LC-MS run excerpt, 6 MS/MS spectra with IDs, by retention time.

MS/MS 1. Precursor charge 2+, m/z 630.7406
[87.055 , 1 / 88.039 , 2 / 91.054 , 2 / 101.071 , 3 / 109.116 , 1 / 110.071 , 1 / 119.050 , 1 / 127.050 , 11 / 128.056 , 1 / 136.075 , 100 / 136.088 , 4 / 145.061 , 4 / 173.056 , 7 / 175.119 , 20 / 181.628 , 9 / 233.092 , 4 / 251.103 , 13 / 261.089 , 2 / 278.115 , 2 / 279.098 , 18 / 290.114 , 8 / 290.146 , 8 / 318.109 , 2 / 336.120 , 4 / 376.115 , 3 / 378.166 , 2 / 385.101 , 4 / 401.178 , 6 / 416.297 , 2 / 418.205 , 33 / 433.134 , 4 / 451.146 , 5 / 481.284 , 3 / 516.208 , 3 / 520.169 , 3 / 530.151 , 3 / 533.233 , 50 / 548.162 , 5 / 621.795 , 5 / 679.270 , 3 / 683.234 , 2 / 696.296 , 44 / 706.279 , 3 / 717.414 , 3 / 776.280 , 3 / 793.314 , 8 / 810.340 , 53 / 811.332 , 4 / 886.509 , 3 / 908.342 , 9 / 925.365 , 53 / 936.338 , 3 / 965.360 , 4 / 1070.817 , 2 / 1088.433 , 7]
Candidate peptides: {"GDYDNYDQDR": "99%"}
Chemical formula: C51H69N15O23
Annotation: Imm-Y (136.075), y(7) (925.365), y(6) (810.340), y(4) (533.233), y(5) (696.296), y(3) (418.205), y(1) (175.119), internal DY (279.098), internal DY-CO (251.103), y(7)-NH3 (908.342), y(6)-NH3 (793.314), y(2) (290.146), b(2) (173.056), y(8) (1088.433), y(3)-NH3 (401.178), b(4) (451.146), b(5)-NH3 (548.162), b(4)-H2O (433.134), a(2) (145.061), b(3) (336.120), y(4)-NH3 (516.208), y(5)-NH3 (679.270), Imm-Q (101.071), b(3)-H2O (318.109), internal NY (278.115), Imm-D (88.039), Imm-N (87.055)

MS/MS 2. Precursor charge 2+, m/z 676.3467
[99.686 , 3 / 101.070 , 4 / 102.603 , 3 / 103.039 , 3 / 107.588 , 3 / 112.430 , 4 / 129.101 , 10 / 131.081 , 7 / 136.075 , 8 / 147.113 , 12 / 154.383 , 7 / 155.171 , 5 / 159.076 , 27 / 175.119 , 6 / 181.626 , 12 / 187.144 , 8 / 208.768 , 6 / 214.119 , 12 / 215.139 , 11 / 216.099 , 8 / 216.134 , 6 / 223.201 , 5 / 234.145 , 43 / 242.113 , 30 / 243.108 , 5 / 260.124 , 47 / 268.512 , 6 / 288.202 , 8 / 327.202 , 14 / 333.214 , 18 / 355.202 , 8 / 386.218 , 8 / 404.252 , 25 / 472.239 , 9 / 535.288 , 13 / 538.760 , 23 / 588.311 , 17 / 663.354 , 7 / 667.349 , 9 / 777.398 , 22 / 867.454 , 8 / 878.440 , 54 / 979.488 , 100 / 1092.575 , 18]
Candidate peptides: {"TGTLTTNQMAVSK": "99%"}
Chemical formula: C55H98N16O21S
Annotation: y(9) (979.488), y(8) (878.440), b(3) (260.124), y(2) (234.145), b(3)-H2O (242.113), b(2) (159.076), y(4) (404.252), y(7) (777.398), y(3) (333.214), y(10) (1092.575), y(11)-H2O++ (588.311), y(5) (535.288), y(1) (147.113), internal TL (215.139), y(1)-H2O (129.101), parent-H2O++ (667.349), internal TL-CO (187.144), internal TN (216.099), b(4)-H2O (355.202), y(6) (663.354), a(2) (131.081), y(2)-H2O (216.134), internal NQ (243.108), Imm-Q (101.070)

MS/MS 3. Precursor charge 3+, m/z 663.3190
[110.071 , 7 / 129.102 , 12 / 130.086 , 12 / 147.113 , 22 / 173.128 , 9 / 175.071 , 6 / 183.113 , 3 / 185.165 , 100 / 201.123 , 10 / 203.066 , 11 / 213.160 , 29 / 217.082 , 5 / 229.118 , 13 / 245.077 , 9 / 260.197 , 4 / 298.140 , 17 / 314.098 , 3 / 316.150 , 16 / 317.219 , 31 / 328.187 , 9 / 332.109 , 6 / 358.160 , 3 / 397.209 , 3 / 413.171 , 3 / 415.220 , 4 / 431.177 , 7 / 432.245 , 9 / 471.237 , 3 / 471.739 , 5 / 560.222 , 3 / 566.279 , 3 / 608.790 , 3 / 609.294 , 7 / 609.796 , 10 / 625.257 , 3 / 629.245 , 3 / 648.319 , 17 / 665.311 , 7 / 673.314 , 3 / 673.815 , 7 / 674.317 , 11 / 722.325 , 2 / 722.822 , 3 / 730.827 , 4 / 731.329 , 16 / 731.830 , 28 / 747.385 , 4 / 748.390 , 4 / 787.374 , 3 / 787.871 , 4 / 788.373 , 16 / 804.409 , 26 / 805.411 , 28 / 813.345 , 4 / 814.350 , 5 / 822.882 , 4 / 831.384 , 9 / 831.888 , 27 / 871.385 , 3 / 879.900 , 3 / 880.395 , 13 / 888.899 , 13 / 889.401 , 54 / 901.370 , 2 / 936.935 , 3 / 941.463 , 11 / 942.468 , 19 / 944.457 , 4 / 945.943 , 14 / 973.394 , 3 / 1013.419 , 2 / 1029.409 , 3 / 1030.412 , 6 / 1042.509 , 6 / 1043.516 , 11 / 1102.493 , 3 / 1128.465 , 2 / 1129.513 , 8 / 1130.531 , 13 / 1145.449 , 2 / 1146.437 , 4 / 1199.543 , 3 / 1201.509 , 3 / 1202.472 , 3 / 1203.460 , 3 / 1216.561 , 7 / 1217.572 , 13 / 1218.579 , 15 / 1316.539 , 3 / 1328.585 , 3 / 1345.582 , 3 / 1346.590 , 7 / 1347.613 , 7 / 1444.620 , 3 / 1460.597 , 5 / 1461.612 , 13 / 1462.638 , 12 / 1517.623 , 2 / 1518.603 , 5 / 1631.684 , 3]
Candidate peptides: {"VLDSLDESSTHGVSEDGLK": "99%"}
Chemical formula: C82H134N22O35
Annotation: a(2) (185.165), y(3) (317.219), b(2) (213.160), y(8) (804.409), y(1) (147.113), y(6) (648.319), y(6)-NH3++ (316.150), y(1)-H2O (129.102), y(1)-NH3 (130.086), y(9) (941.463), y(4) (432.245), b(3) (328.187), internal DSLD (431.177), Imm-H (110.071), internal DES (332.109), y(10) (1042.509), y(2) (260.197), y(14)++ (730.827), b(4) (415.220), y(15)++ iso1 (787.871), y(7) (747.385), y(12)-NH3 (1199.543), b(4)-H2O (397.209), internal LDE (358.160), internal DES-H2O (314.098), y(13)-NH3 (1328.585), y(15)++ (787.374), y(13)++ (673.314), y(9)++ (471.237), y(12)++ (608.790)

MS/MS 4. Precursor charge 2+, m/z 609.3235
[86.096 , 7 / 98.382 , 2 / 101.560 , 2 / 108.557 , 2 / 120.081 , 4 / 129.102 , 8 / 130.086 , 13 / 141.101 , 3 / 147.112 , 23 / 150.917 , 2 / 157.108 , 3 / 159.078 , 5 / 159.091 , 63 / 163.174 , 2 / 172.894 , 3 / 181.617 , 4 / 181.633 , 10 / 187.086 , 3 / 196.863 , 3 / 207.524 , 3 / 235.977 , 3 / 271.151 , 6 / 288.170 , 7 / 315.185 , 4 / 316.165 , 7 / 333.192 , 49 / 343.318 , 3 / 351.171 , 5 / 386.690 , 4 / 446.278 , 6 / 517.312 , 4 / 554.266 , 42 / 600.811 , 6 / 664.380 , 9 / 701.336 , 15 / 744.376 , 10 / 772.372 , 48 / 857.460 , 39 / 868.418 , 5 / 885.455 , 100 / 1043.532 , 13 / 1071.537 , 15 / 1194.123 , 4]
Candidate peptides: {"RNPADFALWK": "99%"}
Chemical formula: C57H84N16O14
Annotation: b(8) (885.455), Imm-W (159.091), y(2) (333.192), b(7) (772.372), b(5) (554.266), a(8) (857.460), y(1) (147.112), b(9) (1071.537), b(6) (701.336), y(9)-H2O (1043.532), y(1)-NH3 (130.086), a(7) (744.376), y(5) (664.380), y(1)-H2O (129.102), y(2)-NH3 (316.165), Imm-L/I (86.096), y(3) (446.278), b(2) (271.151), parent-NH3++ (600.811), b(6)++ (351.171), Imm-F (120.081), y(4) (517.312), b(7)++ (386.690)

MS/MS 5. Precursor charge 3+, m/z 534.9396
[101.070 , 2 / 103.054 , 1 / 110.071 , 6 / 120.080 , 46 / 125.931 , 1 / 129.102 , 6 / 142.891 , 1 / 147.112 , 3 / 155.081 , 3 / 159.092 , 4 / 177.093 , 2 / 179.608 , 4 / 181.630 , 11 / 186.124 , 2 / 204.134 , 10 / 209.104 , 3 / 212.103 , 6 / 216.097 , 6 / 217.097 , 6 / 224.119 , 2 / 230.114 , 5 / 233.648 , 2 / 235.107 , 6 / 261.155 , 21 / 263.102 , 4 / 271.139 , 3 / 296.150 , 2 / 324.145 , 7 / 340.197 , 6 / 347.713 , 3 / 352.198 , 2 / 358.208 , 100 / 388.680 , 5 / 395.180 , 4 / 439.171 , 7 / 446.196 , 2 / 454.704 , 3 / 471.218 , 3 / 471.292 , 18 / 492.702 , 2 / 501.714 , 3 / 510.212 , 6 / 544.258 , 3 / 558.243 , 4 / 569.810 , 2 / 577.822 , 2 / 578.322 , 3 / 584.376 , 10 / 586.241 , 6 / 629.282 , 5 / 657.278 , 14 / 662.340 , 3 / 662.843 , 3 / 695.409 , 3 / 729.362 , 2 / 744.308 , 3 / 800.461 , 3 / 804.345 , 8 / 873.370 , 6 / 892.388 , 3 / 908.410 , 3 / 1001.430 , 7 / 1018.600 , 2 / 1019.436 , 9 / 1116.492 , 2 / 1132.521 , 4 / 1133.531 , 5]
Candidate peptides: {"FDWHAFSQLLPGGK": "99%"}
Chemical formula: C77H107N19O19
Annotation: y(4) (358.208), Imm-F (120.080), y(3) (261.155), y(5) (471.292), b(5) (657.278), y(2) (204.134), y(6) (584.376), b(8) (1019.436), b(6) (804.345), b(8)-H2O (1001.430), internal DWH (439.171), internal WH (324.145), internal PGG (212.103), internal DWHA (510.212), Imm-H (110.071), y(4)-H2O (340.197), y(1)-H2O (129.102), b(7)-H2O (873.370), a(2) (235.107), b(4) (586.241), internal SQ (216.097), a(5) (629.282), b(9) iso1 (1133.531), Imm-W (159.092), b(2) (263.102), internal WHA (395.180), b(9) (1132.521), y(4)++ (179.608), b(9)-NH3++ (558.243), y(7)-NH3 (695.409), y(11)++ iso1 (578.322), internal PG (155.081), internal HA (209.104), b(8)-NH3++ (501.714), y(12)-NH3++ iso1 (662.843), y(12)-NH3++ (662.340), y(1) (147.112), y(11)++ (577.822), y(2)-H2O (186.124), Imm-Q (101.070), internal WH-CO (296.150), b(7)++ (446.196)

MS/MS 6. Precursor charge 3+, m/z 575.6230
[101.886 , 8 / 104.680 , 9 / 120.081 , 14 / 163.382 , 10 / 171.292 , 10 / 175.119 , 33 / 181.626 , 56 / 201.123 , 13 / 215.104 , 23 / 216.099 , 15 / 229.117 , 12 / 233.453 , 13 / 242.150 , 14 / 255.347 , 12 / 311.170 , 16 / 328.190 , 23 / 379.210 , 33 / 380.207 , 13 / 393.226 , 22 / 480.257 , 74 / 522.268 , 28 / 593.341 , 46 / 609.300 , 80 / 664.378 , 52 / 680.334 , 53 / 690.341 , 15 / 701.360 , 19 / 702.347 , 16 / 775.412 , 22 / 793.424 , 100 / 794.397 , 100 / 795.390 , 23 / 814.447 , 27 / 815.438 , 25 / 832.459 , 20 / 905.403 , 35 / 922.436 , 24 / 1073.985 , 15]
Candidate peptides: {"VDIFSQLQNASEAFR": "99%"}
Chemical formula: C76H117N21O25
Annotation: y(5) (609.300), y(6) (680.334), y(8)-NH3 (905.403), y(1) (175.119), y(4) (522.268), y(8) (922.436), b(2) (215.104), b(3) (328.190), y(3) (393.226), b(6) (690.341), Imm-F (120.081)

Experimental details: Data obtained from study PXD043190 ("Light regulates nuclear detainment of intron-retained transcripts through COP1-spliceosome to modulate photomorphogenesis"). The biological source of the sample is Arabidopsis thaliana. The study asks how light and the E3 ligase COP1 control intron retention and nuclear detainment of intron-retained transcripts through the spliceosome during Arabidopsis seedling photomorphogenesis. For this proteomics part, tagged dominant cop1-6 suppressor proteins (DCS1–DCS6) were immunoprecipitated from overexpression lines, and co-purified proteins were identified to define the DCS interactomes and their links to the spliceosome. Proteolytic enzyme: trypsin. MS2 spectra: HCD, acquired on Orbitrap Fusion.